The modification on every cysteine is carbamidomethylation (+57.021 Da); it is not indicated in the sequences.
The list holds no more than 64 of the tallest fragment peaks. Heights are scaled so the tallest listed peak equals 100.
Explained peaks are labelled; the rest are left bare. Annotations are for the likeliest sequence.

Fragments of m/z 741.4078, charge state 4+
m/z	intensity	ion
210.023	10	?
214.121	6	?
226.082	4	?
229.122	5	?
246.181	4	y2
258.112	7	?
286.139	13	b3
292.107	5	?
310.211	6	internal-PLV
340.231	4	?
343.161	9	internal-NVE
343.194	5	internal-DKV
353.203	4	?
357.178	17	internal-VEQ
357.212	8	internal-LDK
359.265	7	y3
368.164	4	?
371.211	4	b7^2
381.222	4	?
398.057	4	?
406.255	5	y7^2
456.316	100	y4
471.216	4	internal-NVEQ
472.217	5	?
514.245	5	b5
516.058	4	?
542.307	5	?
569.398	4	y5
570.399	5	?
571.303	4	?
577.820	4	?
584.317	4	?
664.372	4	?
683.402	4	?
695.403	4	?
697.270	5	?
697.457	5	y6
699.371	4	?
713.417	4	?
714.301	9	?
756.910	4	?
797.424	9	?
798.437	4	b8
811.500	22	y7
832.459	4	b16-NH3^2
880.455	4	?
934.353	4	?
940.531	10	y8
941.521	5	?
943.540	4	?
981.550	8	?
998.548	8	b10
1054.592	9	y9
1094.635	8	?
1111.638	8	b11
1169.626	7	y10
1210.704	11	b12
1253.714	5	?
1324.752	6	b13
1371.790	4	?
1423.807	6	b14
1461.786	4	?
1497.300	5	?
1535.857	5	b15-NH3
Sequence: GIDLDKVGLSIVNVEQIDNENQIPLVK, near certain, 99%
Molecular formula: C130H220N34O44
Theoretical neutral mass: 2961.6023 Da
Mass error: -0.1 ppm
Explained intensity: 62%
Bonds covered: 18 of 26
Taxon: Saccharomyces cerevisiae
Measured neutral mass: 2961.602 Da
Stretches of unproven order: G1-D3, L4-D5, K6-V7, L9-S10, E15-I17, V26-K27

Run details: The sample was obtained from Saccharomyces cerevisiae. Experimental condition: material: mitochondria. Digestion enzyme: trypsin. The spectra were recorded on impact II. Fragments with a clear isotope pattern were recalculated as singly charged ions.